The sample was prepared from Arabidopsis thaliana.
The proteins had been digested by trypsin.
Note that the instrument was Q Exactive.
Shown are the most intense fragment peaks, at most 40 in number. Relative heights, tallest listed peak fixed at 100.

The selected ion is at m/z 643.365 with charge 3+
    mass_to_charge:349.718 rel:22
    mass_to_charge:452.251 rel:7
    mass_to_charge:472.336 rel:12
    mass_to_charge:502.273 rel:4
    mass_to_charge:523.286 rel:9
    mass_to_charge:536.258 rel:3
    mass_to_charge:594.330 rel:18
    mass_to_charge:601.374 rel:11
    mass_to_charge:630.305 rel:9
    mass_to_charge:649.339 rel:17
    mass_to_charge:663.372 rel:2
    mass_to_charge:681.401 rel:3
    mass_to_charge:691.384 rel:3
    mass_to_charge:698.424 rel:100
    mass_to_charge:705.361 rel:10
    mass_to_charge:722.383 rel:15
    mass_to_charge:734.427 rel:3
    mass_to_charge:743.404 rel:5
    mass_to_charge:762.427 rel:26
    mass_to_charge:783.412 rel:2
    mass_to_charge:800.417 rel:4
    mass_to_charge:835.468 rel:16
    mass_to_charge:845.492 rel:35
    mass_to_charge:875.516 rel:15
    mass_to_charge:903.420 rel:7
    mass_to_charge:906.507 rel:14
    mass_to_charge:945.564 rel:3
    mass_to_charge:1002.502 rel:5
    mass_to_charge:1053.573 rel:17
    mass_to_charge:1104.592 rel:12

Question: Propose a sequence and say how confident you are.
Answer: LAM(ox)VAFLIFALQAAFTGK
Estimated confidence: near certain, 99%
Could also be: none in contention

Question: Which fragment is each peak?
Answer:
mz,ion
452.251,y4
502.273,b5
523.286,y5
594.330,y6
649.339,b6
698.424,b7-64
705.361,y7-17
722.383,y7
734.427,a7
762.427,b7
835.468,y8
875.516,b8
906.507,y9
1053.573,y10

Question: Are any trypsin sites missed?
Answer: No site was missed.

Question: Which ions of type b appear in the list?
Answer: b5, b6, b7 and b8.

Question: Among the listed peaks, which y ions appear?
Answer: y4, y5, y6, y7, y8, y9 and y10.

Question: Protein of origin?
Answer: Chlorophyll a-b binding protein CP29.3, chloroplastic (LHCB4.3, Q9S7W1), residues 248 to 265 (shared; other genes: 1).